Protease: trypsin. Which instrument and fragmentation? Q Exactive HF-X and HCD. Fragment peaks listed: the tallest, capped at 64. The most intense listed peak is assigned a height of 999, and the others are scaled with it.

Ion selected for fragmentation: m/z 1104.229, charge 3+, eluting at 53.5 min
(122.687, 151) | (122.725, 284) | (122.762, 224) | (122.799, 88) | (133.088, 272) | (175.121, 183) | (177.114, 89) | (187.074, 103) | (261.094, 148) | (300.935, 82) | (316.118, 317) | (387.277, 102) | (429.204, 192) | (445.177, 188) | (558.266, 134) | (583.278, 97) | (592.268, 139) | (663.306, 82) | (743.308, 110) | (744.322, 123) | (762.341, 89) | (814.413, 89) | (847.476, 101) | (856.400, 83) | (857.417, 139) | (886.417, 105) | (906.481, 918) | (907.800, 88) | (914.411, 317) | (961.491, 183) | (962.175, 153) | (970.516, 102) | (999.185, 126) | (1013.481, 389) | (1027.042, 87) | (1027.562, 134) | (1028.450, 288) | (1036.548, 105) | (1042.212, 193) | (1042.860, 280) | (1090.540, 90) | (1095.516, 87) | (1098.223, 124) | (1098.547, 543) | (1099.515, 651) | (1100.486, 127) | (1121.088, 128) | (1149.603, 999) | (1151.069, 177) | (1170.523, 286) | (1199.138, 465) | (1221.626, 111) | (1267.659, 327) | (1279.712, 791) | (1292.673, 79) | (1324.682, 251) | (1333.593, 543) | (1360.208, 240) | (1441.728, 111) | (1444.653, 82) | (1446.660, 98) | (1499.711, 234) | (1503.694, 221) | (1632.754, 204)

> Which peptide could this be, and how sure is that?
ADELYANHVGGMLQPPRQEEVESFPELVR
Match probability: 99%
Not ruled out: none found

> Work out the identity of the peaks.
1149.603	y20²⁺
906.481	y15²⁺
1098.547	prec-NH3³⁺
1199.138	y21²⁺
1013.481	b9
1267.659	y22²⁺
316.118	b3
914.411	b8
1324.682	y23²⁺
1360.208	y24²⁺
1499.711	b14
429.204	b4
175.121	y1
592.268	b5
1121.088	y19²⁺
999.185	y26³⁺
1098.223	prec-H2O³⁺
1441.728	y25²⁺
886.417	a8
187.074	b2
387.277	y3
970.516	y16²⁺
847.476	y7
1027.042	y17²⁺
663.306	b6